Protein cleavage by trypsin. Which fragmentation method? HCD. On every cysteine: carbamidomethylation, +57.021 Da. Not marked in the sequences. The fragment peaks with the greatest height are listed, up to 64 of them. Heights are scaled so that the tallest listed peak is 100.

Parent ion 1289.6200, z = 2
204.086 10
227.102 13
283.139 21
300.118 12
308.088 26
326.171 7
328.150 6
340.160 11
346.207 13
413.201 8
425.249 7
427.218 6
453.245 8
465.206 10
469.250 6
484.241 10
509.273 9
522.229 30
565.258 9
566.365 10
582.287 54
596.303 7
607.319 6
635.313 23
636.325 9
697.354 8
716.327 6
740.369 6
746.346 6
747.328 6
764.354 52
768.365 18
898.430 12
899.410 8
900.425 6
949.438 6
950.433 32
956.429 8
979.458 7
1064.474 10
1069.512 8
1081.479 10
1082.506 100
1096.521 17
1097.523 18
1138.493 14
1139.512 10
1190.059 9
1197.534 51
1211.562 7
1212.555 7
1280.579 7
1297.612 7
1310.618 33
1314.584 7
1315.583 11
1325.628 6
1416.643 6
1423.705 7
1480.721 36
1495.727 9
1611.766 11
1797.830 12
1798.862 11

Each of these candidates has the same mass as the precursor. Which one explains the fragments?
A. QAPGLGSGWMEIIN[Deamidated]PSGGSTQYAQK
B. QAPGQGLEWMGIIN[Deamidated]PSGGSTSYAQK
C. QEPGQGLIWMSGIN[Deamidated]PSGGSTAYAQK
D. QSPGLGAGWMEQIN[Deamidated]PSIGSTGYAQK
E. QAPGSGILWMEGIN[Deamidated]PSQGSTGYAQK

The peptide is QAPGQGLEWMGIIN[Deamidated]PSGGSTSYAQK (B). Count the b and y ions that match: 3 for A, 13 for B, 2 for C, 2 for D and 4 for E.

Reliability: 0.99
Peak labels: PGQ internal (283.14), N[Deamidated]PS internal (300.12), IN[Deamidated]P internal (326.17), PGQG internal (340.16), y3 (346.21), IN[Deamidated]PS internal (413.20), PGQGL internal (453.25), b5-NH3 (465.21), y4 (509.27), b6-NH3 (522.23), PGQGLE internal (582.29), y5 (596.30), b7-NH3 (635.31), y6 (697.35), b8-NH3 (764.35), y9 (898.43), b9-H2O (949.44), b9-NH3 (950.43), b10-NH3 (1081.48), y11 (1082.51), b11-NH3 (1138.49), y23^2+ (1190.06), y12 (1197.53), y13 (1310.62), y14 (1423.71), y15 (1480.72), y16 (1611.77), y17 (1797.83)